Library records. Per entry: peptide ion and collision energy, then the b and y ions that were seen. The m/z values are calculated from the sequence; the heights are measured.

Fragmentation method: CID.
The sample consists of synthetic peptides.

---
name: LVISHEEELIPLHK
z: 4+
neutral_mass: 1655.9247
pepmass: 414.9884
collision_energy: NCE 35
ms2:
  213.160: 7  # b2
  247.658: 7  # y4^2+
  397.256: 2  # y3
  444.570: 6  # y11^3+
  469.235: 3  # b8^2+
  482.265: 100  # y12^3+
  494.309: 25  # y4
  515.287: 13  # y13^3+
  525.777: 8  # b9^2+
  622.835: 1  # y10^2+
  666.351: 2  # y11^2+
  937.463: 5  # b8
  1050.547: 2  # b9

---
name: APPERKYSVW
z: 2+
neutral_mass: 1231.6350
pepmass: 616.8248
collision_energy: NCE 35
ms2:
  205.097: 11  # y1
  266.150: 1  # b3
  304.166: 8  # y2
  391.198: 2  # y3
  395.193: 6  # b4
  419.732: 1  # y6^2+
  421.730: 9  # b7^2+
  465.246: 4  # b8^2+
  484.253: 3  # y7^2+
  514.780: 68  # b9^2+
  532.780: 37  # y8^2+
  551.294: 5  # b5
  554.261: 4  # y4
  581.306: 100  # y9^2+
  679.389: 17  # b6
  682.356: 3  # y5
  838.457: 15  # y6
  842.452: 34  # b7
  929.484: 7  # b8
  967.500: 9  # y7
  1028.552: 14  # b9
  1064.552: 79  # y8

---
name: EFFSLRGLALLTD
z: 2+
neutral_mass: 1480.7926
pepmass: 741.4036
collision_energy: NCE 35
ms2:
  235.092: 21  # y2
  277.118: 2  # b2
  348.177: 27  # y3
  390.706: 1  # b6^2+
  424.187: 1  # b3
  461.261: 12  # y4
  486.298: 1  # y9^2+
  511.219: 4  # b4
  532.298: 20  # y5
  567.819: 38  # b10^2+
  603.348: 6  # y11^2+
  624.303: 50  # b5
  645.382: 4  # y6
  674.885: 100  # b12^2+
  676.882: 2  # y12^2+
  702.403: 10  # y7
  780.404: 12  # b6
  837.425: 3  # b7
  858.504: 12  # y8
  950.509: 48  # b8
  971.588: 5  # y9
  1021.547: 50  # b9
  1058.620: 8  # y10
  1134.631: 97  # b10
  1205.689: 5  # y11
  1247.715: 70  # b11

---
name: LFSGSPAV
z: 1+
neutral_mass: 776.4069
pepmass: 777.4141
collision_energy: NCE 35
ms2:
  261.160: 2  # b2
  286.176: 100  # y3
  348.192: 2  # b3
  373.208: 11  # y4
  405.213: 1  # b4
  430.230: 8  # y5
  492.245: 64  # b5
  517.262: 45  # y6
  589.298: 9  # b6
  660.335: 57  # b7
  664.330: 4  # y7

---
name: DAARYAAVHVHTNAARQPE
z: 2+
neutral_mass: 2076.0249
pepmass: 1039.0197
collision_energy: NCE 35
ms2:
  414.210: 1  # b4
  671.347: 1  # y6
  703.850: 2  # b13^2+
  719.347: 2  # b7
  739.368: 2  # b14^2+
  774.887: 2  # b15^2+
  785.390: 1  # y7
  818.416: 3  # b8
  832.419: 3  # y15^2+
  852.938: 12  # b16^2+
  886.438: 5  # y8
  910.469: 2  # y16^2+
  916.967: 11  # b17^2+
  945.988: 1  # y17^2+
  955.474: 3  # b9
  965.493: 4  # b18^2+
  981.506: 100  # y18^2+
  1023.497: 3  # y9
  1054.543: 4  # b10
  1122.565: 3  # y10
  1191.602: 2  # b11
  1259.624: 5  # y11
  1358.692: 2  # y12
  1429.729: 1  # y13
  1500.767: 2  # y14
  1663.830: 3  # y15

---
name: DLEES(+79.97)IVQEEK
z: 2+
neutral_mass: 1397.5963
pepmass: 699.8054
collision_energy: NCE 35
ms2:
  229.118: 16  # b2
  276.155: 12  # y2
  316.666: 3  # y5^2+
  358.161: 21  # b3
  405.198: 37  # y3
  456.707: 6  # y7^2+
  487.203: 13  # b4
  521.229: 9  # y8^2+
  533.257: 100  # y4
  585.750: 40  # y9^2+
  632.325: 81  # y5
  642.292: 35  # y10^2+
  654.202: 9  # b5
  745.409: 11  # y6
  767.286: 5  # b6
  866.354: 25  # b7
  912.407: 42  # y7
  994.413: 11  # b8
  1041.450: 40  # y8
  1123.455: 5  # b9
  1170.493: 5  # y9
  1252.498: 12  # b10

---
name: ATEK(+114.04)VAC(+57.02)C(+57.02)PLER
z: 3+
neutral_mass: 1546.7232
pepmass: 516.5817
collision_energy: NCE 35
ms2:
  173.092: 9  # b2
  175.119: 10  # y1
  257.653: 16  # y4^2+
  302.135: 3  # b3
  304.162: 7  # y2
  322.174: 2  # b5^2+
  337.668: 19  # y5^2+
  357.693: 10  # b6^2+
  417.246: 47  # y3
  437.708: 17  # b7^2+
  453.202: 54  # y7^2+
  502.736: 24  # y8^2+
  514.298: 3  # y4
  544.273: 8  # b4
  566.250: 1  # b9^2+
  622.792: 2  # b10^2+
  623.805: 28  # y9^2+
  643.341: 24  # b5
  674.329: 42  # y5
  687.313: 3  # b11^2+
  688.326: 100  # y10^2+
  714.378: 15  # b6
  738.850: 10  # y11^2+
  834.360: 15  # y6
  874.409: 5  # b7
  905.397: 4  # y7
  1034.439: 4  # b8

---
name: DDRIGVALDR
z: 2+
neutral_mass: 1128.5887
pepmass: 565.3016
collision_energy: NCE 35
ms2:
  175.119: 5  # y1
  387.162: 3  # b3
  450.275: 50  # y8^2+
  474.267: 3  # y4
  507.788: 100  # y9^2+
  630.357: 8  # y6
  656.336: 2  # b6
  727.373: 2  # b7
  743.441: 7  # y7
  840.457: 8  # b8
  955.484: 16  # b9